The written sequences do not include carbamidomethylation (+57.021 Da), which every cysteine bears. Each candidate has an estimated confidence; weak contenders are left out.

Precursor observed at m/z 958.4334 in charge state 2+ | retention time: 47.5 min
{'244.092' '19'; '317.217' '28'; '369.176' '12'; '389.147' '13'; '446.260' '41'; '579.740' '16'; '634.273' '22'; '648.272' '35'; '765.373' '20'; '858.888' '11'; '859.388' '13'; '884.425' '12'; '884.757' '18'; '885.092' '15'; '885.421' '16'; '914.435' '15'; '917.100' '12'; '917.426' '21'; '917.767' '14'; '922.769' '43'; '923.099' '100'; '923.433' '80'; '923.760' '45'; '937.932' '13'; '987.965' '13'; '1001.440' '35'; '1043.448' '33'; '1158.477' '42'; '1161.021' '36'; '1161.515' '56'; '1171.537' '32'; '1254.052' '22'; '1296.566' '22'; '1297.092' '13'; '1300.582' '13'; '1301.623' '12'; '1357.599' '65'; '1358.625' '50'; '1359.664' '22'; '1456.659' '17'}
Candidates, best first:
  LDCAVGEGIYCDSTSIR, fairly high
PTMs: only the fixed ones
Chemical formula: C78H126N22O30S2
Monoisotopic mass: 1914.8452 Da
Backbone bonds with an ion: 6 of 16
Protein: Aminoacyl-transfer RNA synthetases class-II family profile domain-containing protein (PTTT1_LOCUS48171, A0A8J9T5N6)
Location: 73-89
Measured neutral mass: 1914.852 Da
Assignments:
1357.60 y12
1001.44 y8
1171.54 y10
1456.66 y13
1300.58 y11
389.15 b3

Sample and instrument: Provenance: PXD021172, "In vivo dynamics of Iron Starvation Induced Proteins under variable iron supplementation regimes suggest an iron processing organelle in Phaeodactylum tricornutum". Sampled organism(s): Phaeodactylum tricornutum. Recorded for this sample: material: cells. Protease for the digest: trypsin. Instrument used: Q Exactive Plus.